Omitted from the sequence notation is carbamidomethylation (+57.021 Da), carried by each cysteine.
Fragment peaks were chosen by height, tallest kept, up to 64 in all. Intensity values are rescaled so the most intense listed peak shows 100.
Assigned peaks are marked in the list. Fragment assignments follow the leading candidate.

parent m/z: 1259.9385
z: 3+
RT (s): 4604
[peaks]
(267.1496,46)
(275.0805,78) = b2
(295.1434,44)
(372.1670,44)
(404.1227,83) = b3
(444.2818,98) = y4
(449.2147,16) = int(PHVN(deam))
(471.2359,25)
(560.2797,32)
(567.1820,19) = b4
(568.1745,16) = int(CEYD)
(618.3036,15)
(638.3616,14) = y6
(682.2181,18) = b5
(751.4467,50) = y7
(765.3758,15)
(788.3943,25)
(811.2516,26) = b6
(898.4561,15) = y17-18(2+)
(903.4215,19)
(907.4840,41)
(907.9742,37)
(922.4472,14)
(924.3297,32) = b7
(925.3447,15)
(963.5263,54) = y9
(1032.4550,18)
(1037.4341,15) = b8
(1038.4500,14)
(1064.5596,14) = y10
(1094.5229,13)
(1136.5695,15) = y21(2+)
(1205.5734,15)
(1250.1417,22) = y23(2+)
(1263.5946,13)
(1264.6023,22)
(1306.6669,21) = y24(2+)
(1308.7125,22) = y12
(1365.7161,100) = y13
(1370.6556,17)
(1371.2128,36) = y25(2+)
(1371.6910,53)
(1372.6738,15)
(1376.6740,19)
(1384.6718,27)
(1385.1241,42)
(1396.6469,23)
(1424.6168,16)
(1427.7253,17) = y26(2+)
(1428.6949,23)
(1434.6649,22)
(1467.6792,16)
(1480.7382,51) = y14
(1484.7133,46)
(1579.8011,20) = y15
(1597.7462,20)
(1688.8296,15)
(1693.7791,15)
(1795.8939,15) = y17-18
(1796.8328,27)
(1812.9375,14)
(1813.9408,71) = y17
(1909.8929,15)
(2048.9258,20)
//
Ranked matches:
1. NCEYDELIEINLDTLEPHVN(deam)GPFTPDLGHPISK [near certain, 99%]
Chemical formula: C167H253N41O57S; Share of listed intensity explained: 51%; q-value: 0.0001; Protein's organism: Drosophila melanogaster; Precursor neutral mass: 3776.794 Da; Residues the ladder does not order: N1-C2, N11-L12, D13-E16, P17-H18, P22-F23, P25-D26, G28-H29, P30-K33

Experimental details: The sample was obtained from Drosophila melanogaster. Sample details: material: flight muscle. Digestion enzyme: trypsin. Instrument: Q Exactive HF; fragmentation: HCD.